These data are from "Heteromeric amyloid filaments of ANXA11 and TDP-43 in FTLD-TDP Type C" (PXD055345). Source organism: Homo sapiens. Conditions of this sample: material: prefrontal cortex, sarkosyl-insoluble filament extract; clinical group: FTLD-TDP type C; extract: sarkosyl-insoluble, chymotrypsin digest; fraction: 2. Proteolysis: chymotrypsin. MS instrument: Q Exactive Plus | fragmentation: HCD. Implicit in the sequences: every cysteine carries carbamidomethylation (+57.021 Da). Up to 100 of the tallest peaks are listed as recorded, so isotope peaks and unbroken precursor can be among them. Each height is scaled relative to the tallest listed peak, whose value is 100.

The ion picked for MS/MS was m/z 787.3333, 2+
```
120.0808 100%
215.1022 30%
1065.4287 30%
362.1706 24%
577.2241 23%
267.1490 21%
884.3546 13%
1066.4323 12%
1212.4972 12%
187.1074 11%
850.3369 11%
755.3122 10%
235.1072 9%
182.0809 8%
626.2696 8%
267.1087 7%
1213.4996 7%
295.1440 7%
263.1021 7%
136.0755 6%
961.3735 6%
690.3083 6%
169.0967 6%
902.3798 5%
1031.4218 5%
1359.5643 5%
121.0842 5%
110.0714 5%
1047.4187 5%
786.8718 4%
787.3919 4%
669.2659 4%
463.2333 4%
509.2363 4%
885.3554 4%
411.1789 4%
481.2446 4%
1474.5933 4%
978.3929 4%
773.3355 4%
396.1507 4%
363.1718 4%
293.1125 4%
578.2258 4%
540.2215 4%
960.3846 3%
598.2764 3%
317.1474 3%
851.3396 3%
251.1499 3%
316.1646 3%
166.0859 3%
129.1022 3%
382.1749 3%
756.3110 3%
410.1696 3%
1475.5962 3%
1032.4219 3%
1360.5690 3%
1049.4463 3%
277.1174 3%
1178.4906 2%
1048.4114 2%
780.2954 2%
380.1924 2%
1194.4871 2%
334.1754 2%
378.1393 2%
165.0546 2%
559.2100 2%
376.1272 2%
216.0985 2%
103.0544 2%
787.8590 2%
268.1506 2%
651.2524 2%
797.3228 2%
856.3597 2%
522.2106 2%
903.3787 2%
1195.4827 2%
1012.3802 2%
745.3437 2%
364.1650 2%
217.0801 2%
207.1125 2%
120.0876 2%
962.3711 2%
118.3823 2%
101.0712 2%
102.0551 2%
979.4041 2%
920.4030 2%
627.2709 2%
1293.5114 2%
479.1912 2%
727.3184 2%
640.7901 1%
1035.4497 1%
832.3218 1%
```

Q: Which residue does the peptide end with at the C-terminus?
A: Y (tyrosine).

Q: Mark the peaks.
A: F immonium at 120.0808; b2 at 215.1022; y8 at 1065.4287; b3 at 362.1706; y4 at 577.2241; FF-CO internal at 267.1490; b7 at 884.3546; y8 13C at 1066.4323; y9 at 1212.4972; a2 at 187.1074; y6 at 850.3369; FS internal at 235.1072; y1 at 182.0809; HE internal at 267.1087; y9 13C at 1213.4996; FF internal at 295.1440; DF internal at 263.1021; Y immonium at 136.0755; y7-NH3 at 961.3735; y5 at 690.3083; y10 at 1359.5643; F immonium 13C at 121.0842; H immonium at 110.0714; y8-H2O at 1047.4187; b4 at 509.2363; b7 13C at 885.3554; CLH internal at 411.1789; a4 at 481.2446; y11 at 1474.5933; y7 at 978.3929; HEE internal at 396.1507; b3 13C at 363.1718; y2-H2O at 293.1125; y4 13C at 578.2258; CLHE internal at 540.2215; y7-H2O at 960.3846; y6 13C at 851.3396; LH internal at 251.1499; FFS internal at 382.1749; DFF internal at 410.1696; y11 13C at 1475.5962; y10 13C at 1360.5690; LHE internal at 380.1924; y9-H2O at 1194.4871; a3 at 334.1754; HEE-H2O internal at 378.1393; y4-H2O at 559.2100; SQC internal at 376.1272; SQ internal at 216.0985; FF-CO internal 13C at 268.1506; a7 at 856.3597; y9-H2O 13C at 1195.4827; FFS-H2O internal at 364.1650; FS-CO internal at 207.1125; y7-NH3 13C at 962.3711; Q immonium at 101.0712; E immonium at 102.0551; y7 13C at 979.4041; y6-H2O at 832.3218

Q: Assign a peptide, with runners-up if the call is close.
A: VDFFSQCLHEEY (0.99)

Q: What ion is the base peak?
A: Assignment for m/z 120.0808: F immonium, i.e. the immonium ion of phenylalanine.

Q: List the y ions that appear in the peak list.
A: y1, y4, y5, y6, y7, y8, y9, y10 and y11.

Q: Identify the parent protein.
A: Very-long-chain 3-oxoacyl-CoA reductase (HSD17B12, Q53GQ0), residues 209 to 220.